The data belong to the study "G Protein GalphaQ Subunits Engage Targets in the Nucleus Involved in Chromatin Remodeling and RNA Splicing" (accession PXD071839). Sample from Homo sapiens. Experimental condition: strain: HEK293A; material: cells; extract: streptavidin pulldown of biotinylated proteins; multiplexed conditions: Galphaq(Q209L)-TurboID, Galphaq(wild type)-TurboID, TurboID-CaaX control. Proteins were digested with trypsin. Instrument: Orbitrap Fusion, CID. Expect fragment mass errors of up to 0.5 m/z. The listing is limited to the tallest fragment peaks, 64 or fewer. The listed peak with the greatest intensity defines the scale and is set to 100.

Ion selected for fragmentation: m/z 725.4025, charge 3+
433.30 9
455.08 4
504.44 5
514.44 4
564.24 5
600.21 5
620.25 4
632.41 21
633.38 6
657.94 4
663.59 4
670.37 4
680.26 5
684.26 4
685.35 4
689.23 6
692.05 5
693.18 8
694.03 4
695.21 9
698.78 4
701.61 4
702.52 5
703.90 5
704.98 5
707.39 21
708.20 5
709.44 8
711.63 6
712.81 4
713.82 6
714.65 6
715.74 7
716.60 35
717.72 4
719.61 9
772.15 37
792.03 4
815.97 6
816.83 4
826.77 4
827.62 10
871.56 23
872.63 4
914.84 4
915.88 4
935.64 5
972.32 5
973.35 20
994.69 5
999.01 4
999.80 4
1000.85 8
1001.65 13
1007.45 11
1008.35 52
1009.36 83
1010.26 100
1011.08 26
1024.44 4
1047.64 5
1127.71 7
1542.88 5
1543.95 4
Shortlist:
1. (tmtpro)-QAQPSC(cam)APASRPPAK(tmtpro) - confident
Theoretical neutral mass: 2173.1923 Da
Taxon: Homo sapiens
Fragment matches: 433.30 = b1, 632.41 = b3, 633.38 = b3 iso1, 716.60 = y4, 717.72 = y4 iso1, 719.61 = precursor-H2O+++, 772.15 = y12++, 871.56 = y14++, 1047.64 = b7, 1127.71 = y8, 1542.88 = y12, 1543.95 = y12 iso1